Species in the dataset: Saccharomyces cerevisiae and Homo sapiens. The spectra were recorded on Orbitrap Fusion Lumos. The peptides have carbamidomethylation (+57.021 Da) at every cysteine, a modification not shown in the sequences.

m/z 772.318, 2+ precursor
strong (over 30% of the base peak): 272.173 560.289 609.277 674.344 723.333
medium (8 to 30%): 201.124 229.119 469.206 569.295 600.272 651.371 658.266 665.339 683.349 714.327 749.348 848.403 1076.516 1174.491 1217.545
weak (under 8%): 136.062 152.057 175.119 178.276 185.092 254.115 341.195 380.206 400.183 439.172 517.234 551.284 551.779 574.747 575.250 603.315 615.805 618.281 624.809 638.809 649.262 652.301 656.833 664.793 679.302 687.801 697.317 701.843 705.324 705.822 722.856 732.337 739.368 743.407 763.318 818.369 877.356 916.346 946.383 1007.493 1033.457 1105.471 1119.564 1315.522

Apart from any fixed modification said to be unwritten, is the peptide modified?
Yes. Modification entry: phosphorylation on S7 and phosphorylation on S11.

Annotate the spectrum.
175.119 y1, 185.092 internal-PS, 201.124 a2, 229.119 b2, 272.173 y2, 341.195 y3-H3PO4, 400.183 internal-PSSQ, 439.172 y3, 517.234 y9-H3PO4++, 609.277 y11-H3PO4++, 649.262 y11-H2O++, 651.371 y6-H3PO4, 652.301 y5, 658.266 y11++, 697.317 b7-H3PO4, 723.333 precursor-H3PO4++, 749.348 y6, 763.318 precursor-H2O++, 818.369 y7-H3PO4, 916.346 y7, 1007.493 b10-H3PO4, 1033.457 y9-H3PO4, 1105.471 b10, 1174.491 b11-H3PO4, 1217.545 y11-H3PO4, 1315.522 y11

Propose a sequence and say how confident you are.
1) VEPSSQS(+79.97)PGRS(+79.97)PR (confident, 98%)

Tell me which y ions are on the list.
y1, y2, y3, y5, y6, y7 and y11.

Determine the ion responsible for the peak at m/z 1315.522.
m/z 1315.522 represents y11, namely the last 11 residues (PSSQSPGRSPR), charge 1+.

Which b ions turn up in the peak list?
b2 and b10.